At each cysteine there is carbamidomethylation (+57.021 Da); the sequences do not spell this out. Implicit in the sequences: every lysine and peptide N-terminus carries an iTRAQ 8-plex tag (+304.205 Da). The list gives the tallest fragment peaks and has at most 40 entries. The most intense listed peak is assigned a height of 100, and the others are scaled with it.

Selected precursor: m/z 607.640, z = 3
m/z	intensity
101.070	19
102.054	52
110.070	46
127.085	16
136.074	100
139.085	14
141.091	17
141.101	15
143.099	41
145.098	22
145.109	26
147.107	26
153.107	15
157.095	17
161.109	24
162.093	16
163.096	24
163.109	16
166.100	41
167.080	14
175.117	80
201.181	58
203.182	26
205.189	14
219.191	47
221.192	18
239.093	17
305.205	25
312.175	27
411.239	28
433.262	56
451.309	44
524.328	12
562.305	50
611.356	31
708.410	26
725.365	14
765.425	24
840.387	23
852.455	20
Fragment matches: y1 175.117; y2 312.175; y3 411.239; y4 524.328; y5 611.356; y6 708.410; y7 765.425; y8 852.455; b1 433.262; b2 562.305; b3 725.365; b4 840.387; immonium Q 101.070; immonium E 102.054; immonium H 110.070; immonium Y 136.074
Peptide matches: {"QEYDESGPSIVHR": "99%"}
Calculated monoisotopic mass: 1819.9007 Da; Cleavages seen: 12 of 12; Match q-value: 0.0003; Residues the ladder does not order: none

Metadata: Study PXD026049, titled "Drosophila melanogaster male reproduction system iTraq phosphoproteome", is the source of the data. organism=Drosophila melanogaster. Cleaved with trypsin. The instrument was Q Exactive HF, and the fragmentation method was HCD.